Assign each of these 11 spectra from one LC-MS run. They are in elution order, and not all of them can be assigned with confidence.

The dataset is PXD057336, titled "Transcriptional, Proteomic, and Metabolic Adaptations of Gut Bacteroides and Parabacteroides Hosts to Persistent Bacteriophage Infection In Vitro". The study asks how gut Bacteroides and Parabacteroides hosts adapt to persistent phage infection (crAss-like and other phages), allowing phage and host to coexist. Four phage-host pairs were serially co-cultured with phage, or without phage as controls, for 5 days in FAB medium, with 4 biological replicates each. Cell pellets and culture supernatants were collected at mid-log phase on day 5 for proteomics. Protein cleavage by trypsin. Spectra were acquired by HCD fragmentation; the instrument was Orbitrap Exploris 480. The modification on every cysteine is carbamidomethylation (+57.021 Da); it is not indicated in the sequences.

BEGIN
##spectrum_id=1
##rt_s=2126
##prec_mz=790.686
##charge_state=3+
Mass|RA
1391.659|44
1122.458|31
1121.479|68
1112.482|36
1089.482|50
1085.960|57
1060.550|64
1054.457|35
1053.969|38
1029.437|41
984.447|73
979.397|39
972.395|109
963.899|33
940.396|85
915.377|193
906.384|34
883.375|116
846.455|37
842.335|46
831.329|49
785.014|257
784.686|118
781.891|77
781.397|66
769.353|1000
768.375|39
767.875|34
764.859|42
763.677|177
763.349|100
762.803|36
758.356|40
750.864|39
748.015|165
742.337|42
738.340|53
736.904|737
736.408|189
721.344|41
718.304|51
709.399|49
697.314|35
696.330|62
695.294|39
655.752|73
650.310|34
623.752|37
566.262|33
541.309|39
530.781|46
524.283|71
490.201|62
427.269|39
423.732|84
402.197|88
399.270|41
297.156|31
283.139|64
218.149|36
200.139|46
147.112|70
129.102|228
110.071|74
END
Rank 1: KANINPAHVDSEDHM(+15.99)ESNM(+15.99)AK - 99%
Intensity explained: 62%
Order not shown by the fragments: N3-I4, P6-A7, V9-D10, S11-D13, S17-M19
Fragment assignments:
| m/z | ion |
|---|---|
| 147.112 | y1 |
| 218.149 | y2 |
| 566.262 | y5 |
| 695.294 | y6 |
| 842.335 | y7 |
| 979.397 | y8 |
| 490.201 | y8 2+ |
| 655.752 | y11 2+ |
| 762.803 | y13 2+ |
| 831.329 | y14 2+ |
| 915.377 | y16 2+ |
| 972.395 | y17 2+ |
| 1085.960 | y19 2+ |
| 1121.479 | y20 2+ |
| 200.139 | b2 |
| 427.269 | b4 |
| 541.309 | b5 |
| 709.399 | b7 |
| 846.455 | b8 |
| 423.732 | b8 2+ |
| 1060.550 | b10 |
| 530.781 | b10 2+ |
| 1391.659 | b13 |
| 696.330 | b13 2+ |
| 764.859 | b14 2+ |
| 1112.482 | b20 2+ |
| 129.102 | y1-H2O |
| 623.752 | y11-CH4SO 2+ |
| 883.375 | y16-CH4SO 2+ |
| 940.396 | y17-CH4SO 2+ |
| 1089.482 | y20-CH4SO 2+ |
| 297.156 | b3-NH3 |
| 524.283 | b5-NH3 |
| 399.270 | a4 |
| 769.353 | precursor-CH4SO 3+ |
| 784.686 | precursor-H2O 3+ |
| 785.014 | precursor-NH3 3+ |
| 283.139 | internal NPA |
| 110.071 | Imm-H |

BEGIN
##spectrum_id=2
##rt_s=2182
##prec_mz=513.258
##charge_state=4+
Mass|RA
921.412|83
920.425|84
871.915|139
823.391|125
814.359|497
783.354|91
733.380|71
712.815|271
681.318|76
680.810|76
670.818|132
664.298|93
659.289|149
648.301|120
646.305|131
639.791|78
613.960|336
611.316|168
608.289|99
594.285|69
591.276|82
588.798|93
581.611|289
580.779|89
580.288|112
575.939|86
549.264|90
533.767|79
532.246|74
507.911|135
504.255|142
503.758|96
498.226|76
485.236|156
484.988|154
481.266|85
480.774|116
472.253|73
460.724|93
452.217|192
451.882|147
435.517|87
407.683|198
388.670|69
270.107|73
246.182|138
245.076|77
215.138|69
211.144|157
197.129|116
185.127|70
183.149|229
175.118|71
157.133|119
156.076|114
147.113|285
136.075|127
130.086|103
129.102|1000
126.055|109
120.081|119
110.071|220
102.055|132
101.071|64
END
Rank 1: LPPPPEQDQKNDDSDKVK - 90%
Intensity explained: 46%
Order not shown by the fragments: P5-Q7, Q9-K10, N11-K16
Fragment assignments:
| m/z | ion |
|---|---|
| 147.113 | y1 |
| 246.182 | y2 |
| 920.425 | y8 |
| 460.724 | y8 2+ |
| 588.798 | y10 2+ |
| 646.305 | y11 2+ |
| 823.391 | y14 2+ |
| 549.264 | y14 3+ |
| 871.915 | y15 2+ |
| 581.611 | y15 3+ |
| 613.960 | y16 3+ |
| 484.988 | y17 4+ |
| 211.144 | b2 |
| 129.102 | y1-H2O |
| 130.086 | y1-NH3 |
| 580.288 | y10-NH3 2+ |
| 183.149 | a2 |
| 452.217 | internal PPEQ |
| 664.298 | internal PPPEQD |
| 101.071 | Imm-Q |
| 102.055 | Imm-E |
| 485.236 | y17 4+ M+1 |

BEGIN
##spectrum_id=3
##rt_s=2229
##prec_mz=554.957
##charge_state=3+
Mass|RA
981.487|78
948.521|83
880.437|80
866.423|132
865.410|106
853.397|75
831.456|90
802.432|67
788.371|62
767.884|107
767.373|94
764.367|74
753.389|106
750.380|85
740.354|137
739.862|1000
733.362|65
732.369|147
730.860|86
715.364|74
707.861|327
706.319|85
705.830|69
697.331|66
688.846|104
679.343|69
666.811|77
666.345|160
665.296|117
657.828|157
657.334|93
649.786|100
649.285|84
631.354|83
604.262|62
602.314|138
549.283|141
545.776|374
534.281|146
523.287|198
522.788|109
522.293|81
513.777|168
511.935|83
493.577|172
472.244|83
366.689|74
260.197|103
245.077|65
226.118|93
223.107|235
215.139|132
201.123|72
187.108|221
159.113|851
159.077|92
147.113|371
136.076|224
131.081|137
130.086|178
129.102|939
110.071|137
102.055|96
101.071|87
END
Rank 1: KSADELAENTKSELK - 90%
Intensity explained: 21%
Order not shown by the fragments: S2-A3, D4-A7, E8-E13
Fragment assignments:
| m/z | ion |
|---|---|
| 147.113 | y1 |
| 260.197 | y2 |
| 688.846 | y12 2+ |
| 767.884 | y14 2+ |
| 715.364 | b7 |
| 129.102 | y1-H2O |
| 130.086 | y1-NH3 |
| 802.432 | y7-NH3 |
| 549.283 | precursor-NH3 3+ |
| 102.055 | Imm-E |

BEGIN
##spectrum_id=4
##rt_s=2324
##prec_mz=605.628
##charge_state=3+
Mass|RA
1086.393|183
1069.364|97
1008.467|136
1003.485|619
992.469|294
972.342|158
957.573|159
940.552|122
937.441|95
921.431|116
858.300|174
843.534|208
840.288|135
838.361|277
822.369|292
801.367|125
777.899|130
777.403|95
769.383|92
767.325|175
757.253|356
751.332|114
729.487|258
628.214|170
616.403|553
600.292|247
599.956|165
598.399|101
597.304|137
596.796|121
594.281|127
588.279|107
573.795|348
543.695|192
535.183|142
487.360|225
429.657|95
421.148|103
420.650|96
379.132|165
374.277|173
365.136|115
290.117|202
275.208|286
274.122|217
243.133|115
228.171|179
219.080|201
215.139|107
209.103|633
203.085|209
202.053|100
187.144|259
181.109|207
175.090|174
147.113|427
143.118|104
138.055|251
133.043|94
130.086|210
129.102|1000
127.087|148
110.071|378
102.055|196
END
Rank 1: CTHDNETNNLEIVKK - 99%
Intensity explained: 56%
Order not shown by the fragments: C1-T2, H3-N5
Fragment assignments:
| m/z | ion |
|---|---|
| 147.113 | y1 |
| 275.208 | y2 |
| 374.277 | y3 |
| 487.360 | y4 |
| 616.403 | y5 |
| 729.487 | y6 |
| 843.534 | y7 |
| 957.573 | y8 |
| 777.403 | y13 2+ |
| 628.214 | b5 |
| 757.253 | b6 |
| 379.132 | b6 2+ |
| 858.300 | b7 |
| 429.657 | b7 2+ |
| 972.342 | b8 |
| 1086.393 | b9 |
| 543.695 | b9 2+ |
| 129.102 | y1-H2O |
| 130.086 | y1-NH3 |
| 598.399 | y5-H2O |
| 940.552 | y8-NH3 |
| 840.288 | b7-H2O |
| 420.650 | b7-H2O 2+ |
| 421.148 | b7-NH3 2+ |
| 1069.364 | b9-NH3 |
| 535.183 | b9-NH3 2+ |
| 133.043 | a1 |
| 599.956 | precursor-NH3 3+ |
| 215.139 | internal LE-CO |
| 228.171 | internal VK |
| 243.133 | internal LE |
| 102.055 | Imm-E |
| 110.071 | Imm-H |
| 600.292 | precursor-NH3 3+ M+1 |
| 777.899 | y13 2+ M+1 |
Likely also present: AMAVASEQEM(+15.99)K (2+, m/z 605.77): b2 203.085, b3 274.122, y6 767.325, y7 838.361, y9 1008.467

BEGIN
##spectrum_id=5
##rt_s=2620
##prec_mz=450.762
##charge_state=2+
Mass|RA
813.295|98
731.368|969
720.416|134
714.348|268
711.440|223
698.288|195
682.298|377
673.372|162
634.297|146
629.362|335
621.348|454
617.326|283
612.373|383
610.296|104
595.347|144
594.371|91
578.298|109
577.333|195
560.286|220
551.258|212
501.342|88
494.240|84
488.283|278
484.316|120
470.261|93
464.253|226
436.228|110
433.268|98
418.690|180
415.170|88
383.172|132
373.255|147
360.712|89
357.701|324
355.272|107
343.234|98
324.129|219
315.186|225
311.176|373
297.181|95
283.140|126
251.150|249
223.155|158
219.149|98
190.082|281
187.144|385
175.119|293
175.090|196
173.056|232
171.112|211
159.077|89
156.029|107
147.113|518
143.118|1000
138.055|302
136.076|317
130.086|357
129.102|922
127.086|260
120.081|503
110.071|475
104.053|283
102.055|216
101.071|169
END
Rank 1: KLLEQVNG - 90%
Intensity explained: 12%
Order not shown by the fragments: K1-L3, N7-G8
Fragment assignments:
| m/z | ion |
|---|---|
| 190.082 | y2 |
| 355.272 | b3 |
| 484.316 | b4 |
| 612.373 | b5 |
| 711.440 | b6 |
| 173.056 | y2-NH3 |
| 594.371 | b5-H2O |
| 595.347 | b5-NH3 |
| 101.071 | Imm-Q |
| 102.055 | Imm-E |
Likely also present: GLNEDVVR (2+, m/z 451.24): b2 171.112, y1 175.119, y3 373.255, y4 488.283, y5 617.326, y6 731.368

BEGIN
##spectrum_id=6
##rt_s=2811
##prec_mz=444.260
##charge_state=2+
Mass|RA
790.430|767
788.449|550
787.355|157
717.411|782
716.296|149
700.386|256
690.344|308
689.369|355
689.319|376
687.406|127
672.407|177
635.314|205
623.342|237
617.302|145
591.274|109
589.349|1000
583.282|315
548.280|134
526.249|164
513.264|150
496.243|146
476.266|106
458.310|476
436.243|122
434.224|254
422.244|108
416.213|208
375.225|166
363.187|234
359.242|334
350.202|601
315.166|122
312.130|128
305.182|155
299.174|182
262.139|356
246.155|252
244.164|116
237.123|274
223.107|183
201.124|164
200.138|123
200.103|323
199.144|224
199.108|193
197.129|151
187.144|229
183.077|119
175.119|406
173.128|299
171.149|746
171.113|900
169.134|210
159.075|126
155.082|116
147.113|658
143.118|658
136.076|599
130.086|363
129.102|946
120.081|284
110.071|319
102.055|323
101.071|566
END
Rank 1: VAQMVIAR - 99%
Intensity explained: 32%
Order not shown by the fragments: none
Fragment assignments:
| m/z | ion |
|---|---|
| 175.119 | y1 |
| 246.155 | y2 |
| 359.242 | y3 |
| 458.310 | y4 |
| 589.349 | y5 |
| 717.411 | y6 |
| 788.449 | y7 |
| 171.113 | b2 |
| 299.174 | b3 |
| 700.386 | y6-NH3 |
| 143.118 | a2 |
| 101.071 | Imm-Q |

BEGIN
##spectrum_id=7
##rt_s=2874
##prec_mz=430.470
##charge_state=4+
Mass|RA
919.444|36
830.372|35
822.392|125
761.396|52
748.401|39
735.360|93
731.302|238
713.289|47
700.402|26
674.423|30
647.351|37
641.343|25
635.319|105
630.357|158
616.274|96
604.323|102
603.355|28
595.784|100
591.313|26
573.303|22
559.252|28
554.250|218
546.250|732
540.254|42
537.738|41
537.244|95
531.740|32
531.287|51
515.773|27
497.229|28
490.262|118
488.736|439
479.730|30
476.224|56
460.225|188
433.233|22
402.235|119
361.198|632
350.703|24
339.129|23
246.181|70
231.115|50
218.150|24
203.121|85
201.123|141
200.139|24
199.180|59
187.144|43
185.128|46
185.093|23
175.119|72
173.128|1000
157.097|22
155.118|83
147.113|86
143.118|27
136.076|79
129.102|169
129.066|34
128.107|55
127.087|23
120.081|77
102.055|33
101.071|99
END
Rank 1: GLFHQHTDGNPLPSAK - 90%
Intensity explained: 15%
Order not shown by the fragments: G1-G9, P11-L12, P13-S14
Fragment assignments:
| m/z | ion |
|---|---|
| 147.113 | y1 |
| 218.150 | y2 |
| 402.235 | y4 |
| 497.229 | b9 2+ |
| 554.250 | b10 2+ |
| 129.102 | y1-H2O |
| 200.139 | y2-H2O |
| 201.123 | y2-NH3 |
| 143.118 | a2 |
| 101.071 | Imm-Q |
| 120.081 | Imm-F |

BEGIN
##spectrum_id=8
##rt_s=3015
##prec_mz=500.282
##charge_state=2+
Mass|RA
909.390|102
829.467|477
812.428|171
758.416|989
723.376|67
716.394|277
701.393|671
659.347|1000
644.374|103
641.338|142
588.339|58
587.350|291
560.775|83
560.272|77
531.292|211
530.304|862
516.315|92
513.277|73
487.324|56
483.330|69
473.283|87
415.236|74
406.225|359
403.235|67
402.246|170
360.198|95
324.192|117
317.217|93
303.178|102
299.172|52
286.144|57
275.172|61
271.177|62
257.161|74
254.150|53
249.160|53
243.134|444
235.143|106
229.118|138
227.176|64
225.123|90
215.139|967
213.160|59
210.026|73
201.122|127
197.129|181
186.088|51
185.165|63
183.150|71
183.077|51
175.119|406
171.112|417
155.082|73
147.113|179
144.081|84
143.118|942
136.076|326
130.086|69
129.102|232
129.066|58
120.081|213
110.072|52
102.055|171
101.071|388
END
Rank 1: GLQGIEVQR - 40%; alternatively GLQGLEVQR - 40%; alternatively GIQGLEVQR - 15%
I/L variants: identical fragment masses.
Fragment assignments, assuming the first:
| m/z | ion |
|---|---|
| 175.119 | y1 |
| 303.178 | y2 |
| 402.246 | y3 |
| 531.292 | y4 |
| 644.374 | y5 |
| 701.393 | y6 |
| 415.236 | y7 2+ |
| 171.112 | b2 |
| 299.172 | b3 |
| 513.277 | y4-H2O |
| 812.428 | y7-NH3 |
| 406.225 | y7-H2O 2+ |
| 143.118 | a2 |
| 271.177 | a3 |
| 101.071 | Imm-Q |
| 102.055 | Imm-E |
Likely also present: EIVEGLNAR (2+, m/z 500.77): b2 243.134, y3 360.198, y4 473.283, y5 530.304, y6 659.347, y7 758.416

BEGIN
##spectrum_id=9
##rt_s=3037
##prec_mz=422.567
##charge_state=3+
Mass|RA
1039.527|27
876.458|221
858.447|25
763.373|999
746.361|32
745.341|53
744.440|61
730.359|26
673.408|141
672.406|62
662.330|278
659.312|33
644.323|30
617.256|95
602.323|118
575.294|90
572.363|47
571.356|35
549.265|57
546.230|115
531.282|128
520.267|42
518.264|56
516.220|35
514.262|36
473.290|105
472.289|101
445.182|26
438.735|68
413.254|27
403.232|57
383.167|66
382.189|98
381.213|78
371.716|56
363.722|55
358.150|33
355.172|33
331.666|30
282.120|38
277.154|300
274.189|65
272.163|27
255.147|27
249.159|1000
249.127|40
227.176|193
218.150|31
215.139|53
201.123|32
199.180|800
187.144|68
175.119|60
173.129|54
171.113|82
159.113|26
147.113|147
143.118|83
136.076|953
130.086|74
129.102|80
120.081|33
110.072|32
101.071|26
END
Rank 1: LLYITSGHYAK - 99%
Intensity explained: 74%
Order not shown by the fragments: G7-H8
Fragment assignments:
| m/z | ion |
|---|---|
| 147.113 | y1 |
| 218.150 | y2 |
| 381.213 | y3 |
| 575.294 | y5 |
| 662.330 | y6 |
| 331.666 | y6 2+ |
| 763.373 | y7 |
| 382.189 | y7 2+ |
| 876.458 | y8 |
| 438.735 | y8 2+ |
| 1039.527 | y9 |
| 520.267 | y9 2+ |
| 227.176 | b2 |
| 129.102 | y1-H2O |
| 130.086 | y1-NH3 |
| 201.123 | y2-NH3 |
| 644.323 | y6-H2O |
| 858.447 | y8-H2O |
| 199.180 | a2 |
| 187.144 | internal IT-CO |
| 215.139 | internal IT |
| 249.159 | internal LY-CO |
| 277.154 | internal LY |
| 282.120 | internal SGH |
| 358.150 | internal GHY |
| 383.167 | internal TSGH |
| 445.182 | internal SGHY |
| 110.072 | Imm-H |
| 136.076 | Imm-Y |
Likely also present: VATVSLPR (2+, m/z 421.76): b2 171.113, y1 175.119, b3 272.163, y4 472.289, y5 571.356, y6 672.406

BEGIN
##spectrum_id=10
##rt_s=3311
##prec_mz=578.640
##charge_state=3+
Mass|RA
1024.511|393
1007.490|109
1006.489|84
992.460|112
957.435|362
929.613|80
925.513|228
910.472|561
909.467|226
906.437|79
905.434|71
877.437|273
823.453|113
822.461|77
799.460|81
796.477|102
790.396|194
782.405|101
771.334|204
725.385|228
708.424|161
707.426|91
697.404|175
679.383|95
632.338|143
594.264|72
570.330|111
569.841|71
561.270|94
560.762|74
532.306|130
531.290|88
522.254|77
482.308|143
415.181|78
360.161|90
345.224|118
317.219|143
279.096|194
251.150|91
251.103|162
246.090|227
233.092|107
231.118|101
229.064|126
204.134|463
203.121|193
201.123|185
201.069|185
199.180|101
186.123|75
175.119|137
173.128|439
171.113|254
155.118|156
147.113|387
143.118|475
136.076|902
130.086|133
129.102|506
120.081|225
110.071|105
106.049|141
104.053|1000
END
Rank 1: AVNPSIKDTEFASNIK - 90%
Intensity explained: 22%
Order not shown by the fragments: A1-V2, P4-D8, T9-E10, A12-I15
Fragment assignments:
| m/z | ion |
|---|---|
| 147.113 | y1 |
| 532.306 | y5 |
| 679.383 | y6 |
| 909.467 | y8 |
| 725.385 | y13 2+ |
| 782.405 | y14 2+ |
| 171.113 | b2 |
| 129.102 | y1-H2O |
| 130.086 | y1-NH3 |
| 1006.489 | y9-H2O |
| 143.118 | a2 |
| 120.081 | Imm-F |

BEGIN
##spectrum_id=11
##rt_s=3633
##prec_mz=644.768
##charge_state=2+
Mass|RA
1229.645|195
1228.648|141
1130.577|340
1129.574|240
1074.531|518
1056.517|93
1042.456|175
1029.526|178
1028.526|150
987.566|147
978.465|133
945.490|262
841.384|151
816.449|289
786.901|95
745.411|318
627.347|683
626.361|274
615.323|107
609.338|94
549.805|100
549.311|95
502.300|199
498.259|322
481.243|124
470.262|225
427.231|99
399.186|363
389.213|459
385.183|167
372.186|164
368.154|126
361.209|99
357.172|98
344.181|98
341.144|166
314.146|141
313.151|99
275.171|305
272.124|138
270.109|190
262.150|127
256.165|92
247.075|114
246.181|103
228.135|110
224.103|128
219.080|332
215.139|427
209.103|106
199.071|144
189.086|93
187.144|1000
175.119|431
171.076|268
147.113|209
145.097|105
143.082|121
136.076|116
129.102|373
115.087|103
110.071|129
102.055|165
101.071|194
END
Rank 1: DMSNGDM(+15.99)FLSR - 90%
Intensity explained: 11%
Order not shown by the fragments: D1-M2, S3-N4, G5-L9
Fragment assignments:
| m/z | ion |
|---|---|
| 175.119 | y1 |
| 262.150 | y2 |
| 841.384 | y7 |
| 1042.456 | y9 |
| 247.075 | b2 |
| 978.465 | y9-CH4SO |
| 219.080 | a2 |
Likely also present: TLEEAGAEVELK (2+, m/z 644.84): y1 147.113, b2 215.139, b3 344.181, y7 745.411, y8 816.449, y9 945.490, y10 1074.531